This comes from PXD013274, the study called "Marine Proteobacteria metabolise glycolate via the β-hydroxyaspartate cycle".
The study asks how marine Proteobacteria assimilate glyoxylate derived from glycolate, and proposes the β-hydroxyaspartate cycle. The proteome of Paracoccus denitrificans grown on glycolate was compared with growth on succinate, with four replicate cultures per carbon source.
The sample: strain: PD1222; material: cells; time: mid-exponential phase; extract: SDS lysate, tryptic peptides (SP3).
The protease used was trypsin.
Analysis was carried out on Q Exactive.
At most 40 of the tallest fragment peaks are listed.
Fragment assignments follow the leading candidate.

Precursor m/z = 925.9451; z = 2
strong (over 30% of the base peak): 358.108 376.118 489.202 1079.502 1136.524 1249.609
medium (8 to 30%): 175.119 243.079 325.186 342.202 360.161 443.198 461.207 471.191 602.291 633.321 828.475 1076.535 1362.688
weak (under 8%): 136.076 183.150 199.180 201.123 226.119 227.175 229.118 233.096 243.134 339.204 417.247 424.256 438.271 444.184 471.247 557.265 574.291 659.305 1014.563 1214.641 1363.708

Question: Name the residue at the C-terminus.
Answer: Arginine, i.e. R.

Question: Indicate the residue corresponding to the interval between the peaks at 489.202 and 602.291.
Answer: Here the gap is 113.089, a match for leucine or isoleucine (L/I) with its residue mass of 113.084.

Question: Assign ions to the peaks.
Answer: 175.119 is y1 | 199.180 is internal LI-28 | 201.123 is internal DL-28 | 227.175 is internal LI | 229.118 is internal DL | 233.096 is a2 | 243.079 is b2-18 | 243.134 is internal EL | 342.202 is internal DLI | 358.108 is b3-18 | 360.161 is internal MDL | 376.118 is b3 | 417.247 is y3 | 461.207 is a4 | 471.191 is b4-18 | 489.202 is b4 | 574.291 is a5 | 602.291 is b5 | 633.321 is y5 | 1079.502 is y9 | 1136.524 is y10 | 1249.609 is y11 | 1362.688 is y12

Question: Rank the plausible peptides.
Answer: EMDLILGPFSDSELER, 99%
Probably mixed in: LPQVVVEAWPQITEIK, 2+, precursor 925.52. Ions: 339.204 is b3 | 438.271 is b4 | 1014.563 is y8 | 1214.641 is y10